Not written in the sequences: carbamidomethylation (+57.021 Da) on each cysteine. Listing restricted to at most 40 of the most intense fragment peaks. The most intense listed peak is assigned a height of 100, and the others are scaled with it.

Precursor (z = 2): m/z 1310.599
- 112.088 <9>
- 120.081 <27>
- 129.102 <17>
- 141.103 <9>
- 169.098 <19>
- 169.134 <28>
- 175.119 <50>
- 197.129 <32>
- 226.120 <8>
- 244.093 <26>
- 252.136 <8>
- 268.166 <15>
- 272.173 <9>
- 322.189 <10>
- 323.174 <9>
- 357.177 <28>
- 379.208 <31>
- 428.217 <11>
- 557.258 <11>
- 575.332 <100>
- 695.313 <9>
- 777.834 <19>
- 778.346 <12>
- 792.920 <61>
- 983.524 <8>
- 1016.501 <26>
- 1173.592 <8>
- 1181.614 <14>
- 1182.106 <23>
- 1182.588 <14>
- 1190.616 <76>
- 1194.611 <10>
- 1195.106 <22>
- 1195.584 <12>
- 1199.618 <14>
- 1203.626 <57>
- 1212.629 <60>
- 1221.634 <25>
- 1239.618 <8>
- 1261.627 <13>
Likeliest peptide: NELAELTS[Phospho]PTLTRPGSMS[Phospho]PVGFR
Confidence: 70%
Not ruled out: NELAELTS[Phospho]PTLTRPGS[Phospho]MSPVGFR (prob. 10%); another sequence or form (prob. 20%)
Fragment assignments for the first candidate: 112.088 = imm R-NH3 | 120.081 = imm F | 169.134 = int. PV-CO | 175.119 = y1 | 197.129 = int. PV | 244.093 = b2 | 322.189 = y2 | 357.177 = b3 | 379.208 = y3 | 428.217 = b4 | 557.258 = b5 | 575.332 = y5 | 792.920 = y15-H3PO4(2+) | 1016.501 = y10-H3PO4

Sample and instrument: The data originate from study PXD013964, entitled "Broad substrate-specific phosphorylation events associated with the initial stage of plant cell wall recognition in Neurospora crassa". Source species: Neurospora crassa. Experimental condition: strain: FGSC 2489; genotype: wild type; medium: Vogel's salts, pre-grown on 2% sucrose; treatment: D-xylose; dose: 2 mM; time: 2 minute; extract: IMAC phosphopeptide enrichment. Cleavage enzyme: trypsin. What were the spectra measured on? Q Exactive.